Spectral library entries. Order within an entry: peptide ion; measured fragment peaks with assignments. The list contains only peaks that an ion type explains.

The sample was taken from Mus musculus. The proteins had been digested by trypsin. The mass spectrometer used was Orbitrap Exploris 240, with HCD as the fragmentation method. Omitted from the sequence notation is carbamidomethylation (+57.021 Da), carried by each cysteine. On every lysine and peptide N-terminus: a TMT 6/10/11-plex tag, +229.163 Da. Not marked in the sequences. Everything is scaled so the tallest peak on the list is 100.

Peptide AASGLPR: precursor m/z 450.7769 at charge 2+
112.087	12	imm. R-NH3
158.092	19	y1-NH3
175.119	39	y1
230.169	100	cleaved tag
255.145	60	y2-NH3
272.172	11	y2
273.212	7	a1
301.207	7	b1
372.244	7	b2
459.275	7	b3
516.297	53	b4
529.309	4	y5
600.345	8	y6
601.387	32	a5
629.381	56	b5
Confidence: very high, 99%

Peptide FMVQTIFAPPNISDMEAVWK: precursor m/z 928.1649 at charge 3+
120.080	74	imm. F
212.102	28	int PN
230.169	31	cleaved tag
309.155	45	int PPN
376.275	78	y1
377.237	10	b1
422.239	16	int PPNI
480.282	9	a2
508.278	30	b2
562.353	100	y2
607.346	47	b3
624.298	33	int PPNISD
661.423	58	y3
732.462	42	y4
735.404	48	b4
808.420	27	y12++
818.443	31	b5-H2O
836.453	88	b5
861.502	27	y5
921.540	9	a6
931.525	25	b6-H2O
949.536	57	b6
992.541	14	y6
993.546	17	y6 isotope
1068.607	10	a7
1096.605	82	b7
1107.564	11	y7
1167.635	42	b8
1194.602	16	y8
1518.781	12	y11
Confidence: very high, 99%

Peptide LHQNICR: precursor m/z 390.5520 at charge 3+
110.071	100	imm. H
112.087	8	imm. R-NH3
133.043	4	imm. C(cam)
158.092	10	y1-NH3
175.119	37	y1
230.170	42	cleaved tag
240.660	7	b2++
304.689	9	b3++
315.259	13	a1
318.123	9	y2-NH3
335.150	11	y2
343.254	30	b1
384.876	8	p-NH3+++
448.233	10	y3
452.319	8	a2
480.313	23	b2
562.276	16	y4
673.308	9	y5-NH3
690.336	8	y5
Confidence: very high, 99%

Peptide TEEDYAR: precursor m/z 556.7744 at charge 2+
112.087	10	imm. R-NH3
136.076	37	imm. Y
158.092	17	y1-NH3
175.119	60	y1
229.129	10	y2-NH3
230.170	27	cleaved tag
235.107	3	int YA
246.156	6	y2
303.223	3	a1
331.218	8	b1
392.193	5	y3-NH3
409.219	60	y3
432.265	3	a2
460.261	10	b2
507.218	3	y4-NH3
524.246	9	y4
547.768	5	p-H2O++
561.308	4	a3
589.303	12	b3
653.289	11	y5
686.318	5	b4-H2O
704.330	100	b4
782.331	6	y6
839.404	6	a5
867.393	25	b5
910.435	3	a6
938.424	5	b6
Confidence: very high, 99%